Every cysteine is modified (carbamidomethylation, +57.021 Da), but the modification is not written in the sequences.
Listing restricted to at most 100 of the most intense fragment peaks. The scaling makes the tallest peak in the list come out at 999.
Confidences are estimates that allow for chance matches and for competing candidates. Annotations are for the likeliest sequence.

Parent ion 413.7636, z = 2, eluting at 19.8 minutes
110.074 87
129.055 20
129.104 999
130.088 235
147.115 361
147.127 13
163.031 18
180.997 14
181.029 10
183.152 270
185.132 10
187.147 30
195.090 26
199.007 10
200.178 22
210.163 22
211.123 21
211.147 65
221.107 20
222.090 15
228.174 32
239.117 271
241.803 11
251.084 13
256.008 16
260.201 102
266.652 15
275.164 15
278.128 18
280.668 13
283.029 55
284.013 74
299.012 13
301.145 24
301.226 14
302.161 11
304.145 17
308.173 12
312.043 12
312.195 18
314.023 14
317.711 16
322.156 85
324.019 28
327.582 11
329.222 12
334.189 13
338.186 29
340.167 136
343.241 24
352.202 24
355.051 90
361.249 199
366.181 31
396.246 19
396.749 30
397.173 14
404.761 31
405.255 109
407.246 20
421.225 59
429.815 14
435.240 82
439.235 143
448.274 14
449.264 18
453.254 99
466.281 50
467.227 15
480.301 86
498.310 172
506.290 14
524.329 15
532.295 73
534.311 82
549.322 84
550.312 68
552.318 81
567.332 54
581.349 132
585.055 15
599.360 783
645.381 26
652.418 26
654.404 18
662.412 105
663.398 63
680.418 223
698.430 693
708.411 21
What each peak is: 147.12 = y1, 260.20 = y2, 361.25 = y3, 498.31 = y4, 599.36 = y5, 698.43 = y6, 228.17 = b2, 329.22 = b3, 466.28 = b4, 567.33 = b5, 680.42 = b6, 129.10 = y1-18, 130.09 = y1-17, 343.24 = y3-18, 480.30 = y4-18, 581.35 = y5-18, 210.16 = b2-18, 211.15 = b2-17, 312.20 = b3-17, 448.27 = b4-18, 549.32 = b5-18, 275.16 = b5-18^2, 662.41 = b6-18, 200.18 = a2, 301.23 = a3, 652.42 = a6, 404.76 = precursor-18^2, 405.26 = precursor-17^2, 211.12 = TH-28 internal, 221.11 = TH-18 internal, 239.12 = TH internal, 322.16 = THT-18 internal, 338.19 = VTH internal, 340.17 = THT internal, 352.20 = HTL internal, 439.24 = VTHT internal, 453.25 = THTL internal, 110.07 = Imm-H
Proposed peptide: KVTHTLK
How sure: near certain, 99%
Modified residues: none | Elemental formula: C37H67N11O10 | Theoretical neutral mass: 825.5072 Da | Precursor mass error: +6.5 ppm | Intensity explained: 77% | Measured neutral mass: 825.513 Da | Residues whose order the peaks leave open: none

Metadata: Sample species: Homo sapiens. The peptides result from digestion with trypsin. The peptide ions were fragmented by HCD.